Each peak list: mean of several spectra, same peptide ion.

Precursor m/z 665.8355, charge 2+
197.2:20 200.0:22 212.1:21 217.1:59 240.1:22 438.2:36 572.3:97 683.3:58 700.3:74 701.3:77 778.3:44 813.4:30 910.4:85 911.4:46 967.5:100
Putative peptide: DTFGPIQVPNDK - 0.99
PTMs: none
Molecular formula: C59H91N15O20
Calculated mass: 1329.6565 Da
Matched intensity: 72%
Cleavages seen: 6 of 11
What each peak is: 200.0 b2-NH3; 217.1 b2; 572.3 y5; 683.3 y6-NH3; 700.3 y6; 813.4 y7; 910.4 y8; 911.4 y8 isotope; 967.5 y9

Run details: Source species: Zea mays. Fragmentation used: HCD. Fragment m/z values are accurate only to about 0.5.